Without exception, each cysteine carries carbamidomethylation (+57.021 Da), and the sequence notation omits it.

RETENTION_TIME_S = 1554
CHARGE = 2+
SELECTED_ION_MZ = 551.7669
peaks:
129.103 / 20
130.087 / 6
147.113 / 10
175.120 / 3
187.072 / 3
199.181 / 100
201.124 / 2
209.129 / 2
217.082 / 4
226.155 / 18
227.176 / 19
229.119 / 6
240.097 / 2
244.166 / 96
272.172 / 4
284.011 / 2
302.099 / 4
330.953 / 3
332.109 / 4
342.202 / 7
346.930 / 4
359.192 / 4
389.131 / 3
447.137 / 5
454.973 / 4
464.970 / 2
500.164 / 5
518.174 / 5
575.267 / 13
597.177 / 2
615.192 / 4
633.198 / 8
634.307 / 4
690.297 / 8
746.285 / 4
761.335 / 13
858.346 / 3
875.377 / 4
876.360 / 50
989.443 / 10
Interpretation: IIN(+0.98)ADSEDPK 99%
Molecular formula: C46H75N11O20 | Error: +0.2 ppm | Protein: 26S proteasome regulatory subunit 7 (PSMC2, P35998)
Labelled peaks:
m/z 147.113: y(1)
m/z 244.166: y(2)
m/z 359.192: y(3)
m/z 575.267: y(5)
m/z 690.297: y(6)
m/z 761.335: y(7)
m/z 876.360: y(8)
m/z 989.443: y(9)
m/z 227.176: b(2)
m/z 342.202: b(3)
m/z 129.103: y(1)-H2O
m/z 130.087: y(1)-NH3
m/z 226.155: y(2)-H2O
m/z 858.346: y(8)-H2O
m/z 199.181: a(2)
m/z 187.072: internal-N(+0.98)A
m/z 201.124: internal-IN(+0.98)-CO
m/z 217.082: internal-SE
m/z 229.119: internal-IN(+0.98)
m/z 302.099: internal-N(+0.98)AD
m/z 332.109: internal-DSE
m/z 389.131: internal-N(+0.98)ADS
m/z 447.137: internal-DSED

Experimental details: Origin (species): Homo sapiens. The peptides result from digestion with trypsin. Dissociation method: HCD.